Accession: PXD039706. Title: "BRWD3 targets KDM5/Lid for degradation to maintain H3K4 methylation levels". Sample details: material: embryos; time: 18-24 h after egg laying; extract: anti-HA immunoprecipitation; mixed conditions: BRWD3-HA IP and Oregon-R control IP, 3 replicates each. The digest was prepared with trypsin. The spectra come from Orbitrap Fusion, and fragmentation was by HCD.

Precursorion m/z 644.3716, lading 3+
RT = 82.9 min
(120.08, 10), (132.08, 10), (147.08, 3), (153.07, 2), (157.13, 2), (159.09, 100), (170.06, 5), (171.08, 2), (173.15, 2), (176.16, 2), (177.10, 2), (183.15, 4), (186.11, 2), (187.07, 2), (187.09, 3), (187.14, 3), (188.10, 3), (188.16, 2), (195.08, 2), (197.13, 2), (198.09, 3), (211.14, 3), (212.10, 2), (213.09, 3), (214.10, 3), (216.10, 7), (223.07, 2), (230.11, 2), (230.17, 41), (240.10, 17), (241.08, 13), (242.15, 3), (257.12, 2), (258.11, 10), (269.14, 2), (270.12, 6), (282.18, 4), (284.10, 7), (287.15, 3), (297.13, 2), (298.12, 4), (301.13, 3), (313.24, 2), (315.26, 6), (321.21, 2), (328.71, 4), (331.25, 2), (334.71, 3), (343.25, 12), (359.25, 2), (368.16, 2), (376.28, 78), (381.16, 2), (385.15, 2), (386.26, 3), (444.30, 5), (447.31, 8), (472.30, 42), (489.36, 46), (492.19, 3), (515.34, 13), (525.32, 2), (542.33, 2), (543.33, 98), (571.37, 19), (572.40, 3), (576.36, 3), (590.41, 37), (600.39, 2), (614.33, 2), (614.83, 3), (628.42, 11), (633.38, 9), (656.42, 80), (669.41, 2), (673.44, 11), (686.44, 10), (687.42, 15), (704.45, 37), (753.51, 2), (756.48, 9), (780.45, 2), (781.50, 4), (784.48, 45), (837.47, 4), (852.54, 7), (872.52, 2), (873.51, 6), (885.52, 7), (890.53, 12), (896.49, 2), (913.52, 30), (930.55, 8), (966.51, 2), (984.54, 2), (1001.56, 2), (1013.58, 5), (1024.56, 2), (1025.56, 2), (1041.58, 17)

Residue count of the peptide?
12 residues.

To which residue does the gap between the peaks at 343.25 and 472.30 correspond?
A difference of 129.05 is observed; it matches glutamate (E), residue mass 129.04.

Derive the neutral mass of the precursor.
1930.093 Da [(m/z − 1.00728) × 3].

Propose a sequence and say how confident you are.
[+229.1629]-LEALQEQWNTLK[+229.1629]
Chance of being right: 99%

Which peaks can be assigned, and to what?
159.09: immonium W; 543.33: b3; 656.42: b4; 376.28: y1; 489.36: y2; 784.48: b5; 472.30: b2; 230.17: whole tag; 590.41: y3; 704.45: y4; 913.52: b6; 240.10: internal QE-H2O; 1041.58: b7; 687.42: y4-NH3; 515.34: a3; 890.53: y5; 343.25: b1; 628.42: a4; 258.11: internal QE; 686.44: y4-H2O; 756.48: a5; 885.52: a6; 216.10: internal NT; 873.51: y5-NH3; 315.26: a1; 1013.58: a7; 444.30: a2; 301.13: internal WN; 572.40: y3-H2O; 242.15: internal LQ; 188.10: internal NT-CO; 198.09: internal NT-H2O; 230.11: internal QE-CO; 872.52: y5-H2O; 359.25: y1-NH3; 896.49: b6-NH3; 525.32: b3-H2O; 1001.56: y6-NH3

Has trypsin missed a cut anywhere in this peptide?
It has none.